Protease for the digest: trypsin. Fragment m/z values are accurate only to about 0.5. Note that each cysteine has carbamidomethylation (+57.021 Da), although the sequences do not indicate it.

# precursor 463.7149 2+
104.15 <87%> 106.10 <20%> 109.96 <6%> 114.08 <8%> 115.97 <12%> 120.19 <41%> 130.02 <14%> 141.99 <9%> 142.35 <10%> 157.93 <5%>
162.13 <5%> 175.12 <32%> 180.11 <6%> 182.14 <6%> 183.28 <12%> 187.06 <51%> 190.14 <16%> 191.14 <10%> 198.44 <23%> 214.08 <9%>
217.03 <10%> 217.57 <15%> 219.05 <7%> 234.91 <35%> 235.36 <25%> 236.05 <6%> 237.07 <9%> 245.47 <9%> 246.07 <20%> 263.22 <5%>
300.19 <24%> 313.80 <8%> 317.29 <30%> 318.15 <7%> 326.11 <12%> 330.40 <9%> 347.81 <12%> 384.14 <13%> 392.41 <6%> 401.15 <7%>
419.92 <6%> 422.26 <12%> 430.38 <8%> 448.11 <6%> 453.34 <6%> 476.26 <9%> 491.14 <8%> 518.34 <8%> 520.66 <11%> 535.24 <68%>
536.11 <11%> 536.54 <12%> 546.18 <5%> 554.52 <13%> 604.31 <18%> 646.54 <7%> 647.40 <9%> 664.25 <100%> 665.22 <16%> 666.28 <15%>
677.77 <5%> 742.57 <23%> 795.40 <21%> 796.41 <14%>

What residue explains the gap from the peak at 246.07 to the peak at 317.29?
The difference is 71.22, which corresponds to alanine (A), residue mass 71.04.

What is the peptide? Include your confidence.
MMEAFAAR 0.99

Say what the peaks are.
664.25 -> y6, 535.24 -> y5, 120.19 -> immonium F, 234.91 -> a2, 175.12 -> y1, 317.29 -> y3, 300.19 -> y3-17, 795.40 -> y7, 246.07 -> y2, 665.22 -> y6 isotope, 536.11 -> y5 isotope, 518.34 -> y5-17, 157.93 -> y1-17, 263.22 -> b2

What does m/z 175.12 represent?
The ion at m/z 175.12 is y1, corresponding to the last residue (R), charge 1+.